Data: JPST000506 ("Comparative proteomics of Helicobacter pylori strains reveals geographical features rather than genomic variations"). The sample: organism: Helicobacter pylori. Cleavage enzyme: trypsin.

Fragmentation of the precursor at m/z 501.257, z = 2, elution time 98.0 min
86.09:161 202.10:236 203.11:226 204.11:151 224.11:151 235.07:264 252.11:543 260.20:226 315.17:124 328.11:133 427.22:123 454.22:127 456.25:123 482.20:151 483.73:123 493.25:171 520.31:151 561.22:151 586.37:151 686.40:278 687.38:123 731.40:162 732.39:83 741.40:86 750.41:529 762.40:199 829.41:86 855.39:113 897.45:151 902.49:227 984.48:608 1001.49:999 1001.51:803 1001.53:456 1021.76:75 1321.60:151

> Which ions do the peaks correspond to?
260.20: y2, 520.31: y4, 750.41: y6, 252.11: b2, 482.20: b4, 855.39: b7, 686.40: y6-CH4SO, 732.39: y6-H2O, 1001.51: precursor

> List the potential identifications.
1. NHTEIM(ox)LK [95%]

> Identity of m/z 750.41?
mz=750.41; ion=y6; description=the last 6 residues (TEIMLK), charge 1+

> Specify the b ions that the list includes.
b2, b4 and b7.

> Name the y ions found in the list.
y2, y4 and y6.